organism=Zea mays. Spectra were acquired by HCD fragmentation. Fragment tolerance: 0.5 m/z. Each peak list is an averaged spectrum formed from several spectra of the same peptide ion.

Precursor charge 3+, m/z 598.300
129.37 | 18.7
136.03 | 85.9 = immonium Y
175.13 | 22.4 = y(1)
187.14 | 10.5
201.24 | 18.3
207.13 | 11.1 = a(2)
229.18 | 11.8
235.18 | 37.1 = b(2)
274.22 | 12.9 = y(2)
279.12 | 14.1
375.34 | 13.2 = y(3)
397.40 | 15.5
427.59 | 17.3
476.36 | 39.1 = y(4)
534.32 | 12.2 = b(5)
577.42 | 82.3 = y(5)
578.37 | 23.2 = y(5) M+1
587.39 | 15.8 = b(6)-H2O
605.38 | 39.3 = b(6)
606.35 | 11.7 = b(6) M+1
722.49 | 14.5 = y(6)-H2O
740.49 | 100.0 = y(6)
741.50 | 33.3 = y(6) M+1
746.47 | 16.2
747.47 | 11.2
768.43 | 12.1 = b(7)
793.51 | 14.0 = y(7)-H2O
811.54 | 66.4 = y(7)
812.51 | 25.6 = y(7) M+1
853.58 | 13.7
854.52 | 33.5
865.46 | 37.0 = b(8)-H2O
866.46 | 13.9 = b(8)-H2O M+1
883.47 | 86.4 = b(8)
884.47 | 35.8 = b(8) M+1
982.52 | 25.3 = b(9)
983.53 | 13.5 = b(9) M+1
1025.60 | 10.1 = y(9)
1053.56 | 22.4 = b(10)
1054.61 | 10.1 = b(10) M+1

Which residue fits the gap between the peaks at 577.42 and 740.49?
Between the peaks lies a gap of 163.07, matching tyrosine (Y), for which the residue mass is 163.06.

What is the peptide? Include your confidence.
- HPGLEAYDVAYTTTVR (confidence 99%)